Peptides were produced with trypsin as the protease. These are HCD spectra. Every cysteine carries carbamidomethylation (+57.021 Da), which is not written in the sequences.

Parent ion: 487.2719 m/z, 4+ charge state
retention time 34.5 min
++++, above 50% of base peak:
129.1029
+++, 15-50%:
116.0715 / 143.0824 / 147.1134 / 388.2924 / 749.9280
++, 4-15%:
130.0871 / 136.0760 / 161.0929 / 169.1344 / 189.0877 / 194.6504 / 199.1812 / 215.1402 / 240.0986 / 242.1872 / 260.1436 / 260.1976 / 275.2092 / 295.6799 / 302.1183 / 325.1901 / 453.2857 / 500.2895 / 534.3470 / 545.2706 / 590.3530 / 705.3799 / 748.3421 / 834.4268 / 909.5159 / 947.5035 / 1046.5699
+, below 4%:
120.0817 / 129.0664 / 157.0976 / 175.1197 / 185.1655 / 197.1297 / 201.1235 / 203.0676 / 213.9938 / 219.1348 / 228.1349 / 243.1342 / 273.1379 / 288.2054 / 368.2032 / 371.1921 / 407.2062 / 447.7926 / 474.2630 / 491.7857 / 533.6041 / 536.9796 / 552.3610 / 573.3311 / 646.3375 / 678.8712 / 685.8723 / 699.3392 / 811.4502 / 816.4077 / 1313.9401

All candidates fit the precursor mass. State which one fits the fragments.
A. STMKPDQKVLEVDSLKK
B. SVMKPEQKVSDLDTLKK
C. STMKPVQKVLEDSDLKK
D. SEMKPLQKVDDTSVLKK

The peptide is STMKPVQKVLEDSDLKK (C).

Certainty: 99%
Interpreted peaks:
129.10,y1-18
147.11,y1
749.93,y13^2
388.29,y3
947.50,y8
545.27,b5
295.68,y5^2
500.29,b9^2
275.21,y2
189.09,b2
590.35,y5
834.43,y7
705.38,y6
260.14,internal MK
130.09,y1-17
194.65,y3^2
169.13,internal PV-28
242.19,internal LK
453.29,internal KPVQ
325.19,internal PVQ
161.09,a2
1046.57,y9
215.14,internal LE-28
302.12,b3-18
203.07,internal DS
474.26,y8^2
197.13,internal PV
228.13,internal VQ
243.13,internal LE
816.41,y7-18
678.87,b12^2
573.33,y5-17
273.14,b5^2